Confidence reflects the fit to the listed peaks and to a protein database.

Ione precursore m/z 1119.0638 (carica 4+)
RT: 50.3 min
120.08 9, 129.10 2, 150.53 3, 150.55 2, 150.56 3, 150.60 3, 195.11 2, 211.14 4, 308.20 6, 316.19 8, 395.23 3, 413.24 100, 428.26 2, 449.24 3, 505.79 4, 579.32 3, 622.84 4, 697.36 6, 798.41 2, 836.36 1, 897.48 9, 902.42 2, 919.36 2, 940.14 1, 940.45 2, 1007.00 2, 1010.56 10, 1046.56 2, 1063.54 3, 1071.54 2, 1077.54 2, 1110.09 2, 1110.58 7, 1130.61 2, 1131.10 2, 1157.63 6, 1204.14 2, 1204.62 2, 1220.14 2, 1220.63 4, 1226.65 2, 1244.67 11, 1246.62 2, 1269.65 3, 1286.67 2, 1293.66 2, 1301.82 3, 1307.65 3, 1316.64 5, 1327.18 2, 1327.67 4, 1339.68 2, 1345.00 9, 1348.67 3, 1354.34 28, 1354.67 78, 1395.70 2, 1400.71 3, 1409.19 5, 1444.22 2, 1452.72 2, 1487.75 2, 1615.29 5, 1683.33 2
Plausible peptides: unknown
Precursor neutral mass: 4472.226 Da

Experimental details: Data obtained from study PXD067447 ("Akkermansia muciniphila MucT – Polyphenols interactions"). The sample under study is from Akkermansia muciniphila ATCC BAA-835. Sample conditions: strain: MucT (ATCC BAA-835); material: cells; medium: basal medium; treatment: vehicle control; time: 12 h. Enzyme used for proteolysis: trypsin. Instrument and fragmentation method: Orbitrap Exploris 480, HCD.